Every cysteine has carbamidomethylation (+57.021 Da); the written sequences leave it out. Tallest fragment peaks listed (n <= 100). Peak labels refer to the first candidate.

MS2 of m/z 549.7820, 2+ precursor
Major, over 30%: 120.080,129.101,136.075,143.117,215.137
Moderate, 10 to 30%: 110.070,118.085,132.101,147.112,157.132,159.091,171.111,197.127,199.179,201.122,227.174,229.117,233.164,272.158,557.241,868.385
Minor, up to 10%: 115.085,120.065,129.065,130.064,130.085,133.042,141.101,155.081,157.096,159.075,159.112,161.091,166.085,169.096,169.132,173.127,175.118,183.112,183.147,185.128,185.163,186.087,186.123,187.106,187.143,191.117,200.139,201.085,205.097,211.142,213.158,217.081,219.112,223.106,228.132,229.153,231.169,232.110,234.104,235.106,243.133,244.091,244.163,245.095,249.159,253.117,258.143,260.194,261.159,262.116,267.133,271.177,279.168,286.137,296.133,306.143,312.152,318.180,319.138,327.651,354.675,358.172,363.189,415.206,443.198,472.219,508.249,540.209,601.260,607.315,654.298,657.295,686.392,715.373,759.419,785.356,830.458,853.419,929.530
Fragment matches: 118.085 [y1+], 231.169 [y2+], 159.075 [b2+], 296.133 [b3+], 443.198 [b4+], 557.241 [b5+], 654.298 [b6+], 327.651 [b6++], 868.385 [b8+], 213.158 [y2-H2O+], 540.209 [b5-NH3+], 319.138 [b6-NH3++], 415.206 [a4+], 312.152 [internal PVD], 110.070 [imm. H], 120.080 [imm. F]
Shortlist:
1. GTHFNPVDLV: 85%
PTMs: none; Formula: C50H75N13O15; Precursor mass error: -1.0 ppm; Explained intensity: 26%; Observed mass: 1097.549 Da; Termini: one end was not made by the enzyme

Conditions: Experimental condition: organism: human gut metagenome; material: feces (ex vivo cultured gut microbiota). Proteolysis: trypsin. Fragmentation was carried out by HCD, with Orbitrap Exploris 480 as the instrument.